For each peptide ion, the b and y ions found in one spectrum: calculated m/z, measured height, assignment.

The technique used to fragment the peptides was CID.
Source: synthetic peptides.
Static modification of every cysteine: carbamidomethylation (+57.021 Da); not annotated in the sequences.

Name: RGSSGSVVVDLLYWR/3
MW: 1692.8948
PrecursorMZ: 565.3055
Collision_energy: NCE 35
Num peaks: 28
175.12 3 y1
316.16 2 b7++
361.20 32 y2
365.70 14 b8++
375.72 1 y5++
415.23 17 b9++
433.23 2 y6++
472.74 17 b10++
482.77 8 y7++
524.26 86 y3
529.29 75 b11++
532.25 6 b6
585.83 100 b12++
625.35 1 y10++
631.32 10 b7
637.35 28 y4
653.86 9 y11++
667.36 46 b13++
697.38 2 y12++
730.38 14 b8
740.89 3 y13++
750.43 8 y5
760.40 17 b14++
829.45 3 b9
865.46 14 y6
944.48 17 b10
964.53 5 y7
1057.56 7 b11

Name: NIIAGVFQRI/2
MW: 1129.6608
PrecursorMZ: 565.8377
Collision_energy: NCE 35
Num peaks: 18
228.13 40 b2
288.20 15 y2
341.22 56 b3
395.73 5 y7++
412.26 36 b4
416.26 17 y3
452.27 30 y8++
469.28 8 b5
500.29 100 b9++
508.82 3 y9++
568.35 1 b6
662.40 12 y5
715.41 9 b7
719.42 83 y6
790.46 92 y7
843.47 10 b8
903.54 95 y8
999.57 2 b9

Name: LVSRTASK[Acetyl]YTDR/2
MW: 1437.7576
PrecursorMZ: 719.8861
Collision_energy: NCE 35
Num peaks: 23
213.16 2 b2
290.15 2 y2
300.19 4 b3
391.19 4 y3
441.72 1 y7++
456.29 10 b4
524.79 1 b9++
554.26 15 y4
557.34 2 b5
570.29 4 y9++
575.32 3 b10++
613.81 7 y10++
628.38 8 b6
632.83 1 b11++
663.34 3 y11++
724.36 2 y5
811.39 17 y6
882.43 18 y7
885.52 21 b8
983.48 34 y8
1048.58 17 b9
1149.63 7 b10
1264.65 100 b11

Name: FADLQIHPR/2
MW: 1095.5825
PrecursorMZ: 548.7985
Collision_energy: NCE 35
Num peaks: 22
175.12 19 y1
219.11 14 b2
261.66 8 y4++
272.17 85 y2
325.69 5 y5++
334.14 48 b3
382.23 22 y6++
409.23 93 y3
413.22 27 b7++
439.75 82 y7++
447.22 17 b4
461.74 18 b8++
475.26 59 y8++
522.31 100 y4
575.28 19 b5
650.37 66 y5
688.37 30 b6
763.46 31 y6
825.43 92 b7
878.48 42 y7
922.48 10 b8
949.52 10 y8

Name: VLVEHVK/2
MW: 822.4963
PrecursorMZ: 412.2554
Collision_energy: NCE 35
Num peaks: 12
147.11 2 y1
213.16 28 b2
246.18 3 y2
306.18 5 y5++
312.23 2 b3
362.72 16 y6++
383.24 4 y3
512.28 13 y4
578.33 3 b5
611.35 100 y5
677.40 4 b6
724.44 9 y6

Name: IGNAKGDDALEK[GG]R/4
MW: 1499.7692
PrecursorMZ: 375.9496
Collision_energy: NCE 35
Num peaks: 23
171.11 2 b2
175.12 2 y1
209.13 2 y2++
273.65 2 y3++
330.20 7 y4++
356.19 2 b4
365.71 7 y5++
386.19 8 b8++
406.21 2 y10+++
417.26 9 y2
421.70 12 b9++
423.23 1 y6++
442.89 1 b12+++
444.23 17 y11+++
463.24 100 y12+++
478.25 1 b10++
509.25 1 y8++
546.30 18 y3
608.82 1 y10++
659.38 2 y4
730.42 2 y5
771.36 1 b8
842.40 3 b9

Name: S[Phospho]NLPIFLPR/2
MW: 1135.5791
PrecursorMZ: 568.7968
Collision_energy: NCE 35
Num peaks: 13
272.17 21 y2
282.05 9 b2
371.73 8 y6++
385.26 21 y3
395.13 52 b3
428.28 4 y7++
532.32 12 y4
605.27 5 b5
645.41 2 y5
742.46 100 y6
752.34 11 b6
855.55 1 y7
865.42 9 b7

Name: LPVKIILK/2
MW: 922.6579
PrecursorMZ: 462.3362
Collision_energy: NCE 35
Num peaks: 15
147.11 3 y1
211.14 5 b2
260.20 3 y2
310.21 2 b3
357.27 4 y6++
373.28 1 y3
405.79 100 y7++
438.31 2 b4
486.36 4 y4
551.39 2 b5
614.46 8 y5
664.48 7 b6
713.53 17 y6
777.56 13 b7
810.58 9 y7